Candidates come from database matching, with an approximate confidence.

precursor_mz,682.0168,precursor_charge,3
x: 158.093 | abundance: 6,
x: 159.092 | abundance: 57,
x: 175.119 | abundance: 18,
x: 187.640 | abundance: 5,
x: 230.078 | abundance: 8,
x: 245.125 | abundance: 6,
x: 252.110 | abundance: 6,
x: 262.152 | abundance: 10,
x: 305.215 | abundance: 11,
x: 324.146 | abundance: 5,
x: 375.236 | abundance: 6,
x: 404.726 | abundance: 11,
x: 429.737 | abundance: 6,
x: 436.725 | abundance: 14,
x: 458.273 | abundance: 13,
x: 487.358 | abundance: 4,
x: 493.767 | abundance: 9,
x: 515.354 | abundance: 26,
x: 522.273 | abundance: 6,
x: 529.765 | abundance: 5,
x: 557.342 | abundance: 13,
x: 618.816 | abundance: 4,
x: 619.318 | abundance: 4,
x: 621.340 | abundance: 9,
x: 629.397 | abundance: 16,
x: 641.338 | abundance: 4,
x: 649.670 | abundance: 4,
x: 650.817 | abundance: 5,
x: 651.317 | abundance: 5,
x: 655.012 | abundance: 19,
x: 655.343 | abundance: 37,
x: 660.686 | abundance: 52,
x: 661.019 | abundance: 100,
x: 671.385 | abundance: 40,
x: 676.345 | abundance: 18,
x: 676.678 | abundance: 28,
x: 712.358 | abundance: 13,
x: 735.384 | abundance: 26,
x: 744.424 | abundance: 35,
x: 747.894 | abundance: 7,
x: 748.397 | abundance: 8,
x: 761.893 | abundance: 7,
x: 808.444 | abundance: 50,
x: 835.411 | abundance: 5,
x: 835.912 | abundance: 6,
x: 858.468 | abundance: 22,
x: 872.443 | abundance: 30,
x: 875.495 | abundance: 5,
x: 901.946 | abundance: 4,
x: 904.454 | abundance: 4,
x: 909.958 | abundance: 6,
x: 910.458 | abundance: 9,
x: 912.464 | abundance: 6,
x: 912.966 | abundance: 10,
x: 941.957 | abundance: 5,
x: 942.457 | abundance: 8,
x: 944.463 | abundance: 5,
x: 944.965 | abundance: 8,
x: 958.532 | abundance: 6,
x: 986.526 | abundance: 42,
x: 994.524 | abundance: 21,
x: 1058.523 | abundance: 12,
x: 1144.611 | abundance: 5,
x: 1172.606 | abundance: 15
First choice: (+304.21)-PLNDNQWHNVM(+15.99)ISR, near certain, 99%
PTMs: a TMTpro tag on the N-terminus and oxidation on M11 | Error: +0.2 ppm | Backbone bonds with an ion: 12 of 13 | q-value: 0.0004 | Protein: Neurexin-1 (Nrxn1, Q9CS84) | Protein positions: 989-1002 | Residues whose order the peaks leave open: P1-L2
Peak labels:
  158.093 y_1-NH3
  159.092 imm(W)
  175.119 y_1
  230.078 int. ND
  245.125 y_2-NH3
  252.110 int. HN
  262.152 y_2
  305.215 tag ion
  324.146 int. WH
  375.236 y_3
  404.726 y_7-CH4SO^2+
  436.725 y_7^2+
  458.273 y_4-CH4SO
  487.358 a_2
  515.354 b_2
  522.273 y_4
  529.765 y_8^2+
  557.342 y_5-CH4SO
  618.816 y_10-CH4SO^2+
  619.318 y_10-CH4SO^2+ M+1
  621.340 y_5
  629.397 b_3
  650.817 y_10^2+
  651.317 y_10^2+ M+1
  655.343 b_8^2+
  660.686 prec-CH4SO^3+
  661.019 prec-CH4SO^3+ M+1
  671.385 y_6-CH4SO
  676.345 prec-NH3^3+
  676.678 prec-NH3^3+ M+1
  712.358 b_9^2+
  735.384 y_6
  744.424 b_4
  761.893 b_10^2+
  808.444 y_7-CH4SO
  835.411 b_11^2+
  835.912 b_11^2+ M+1
  858.468 b_5
  872.443 y_7
  958.532 a_6
  986.526 b_6
  994.524 y_8-CH4SO
  1058.523 y_8
  1144.611 a_7
  1172.606 b_7

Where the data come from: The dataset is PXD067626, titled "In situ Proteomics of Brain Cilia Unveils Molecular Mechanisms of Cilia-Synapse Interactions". Organism(s): Mus musculus. The sample: extract: streptavidin-enriched biotinylated proteins; fraction: fraction 8. The peptides come from proteins digested with trypsin. The experiment used HCD for fragmentation.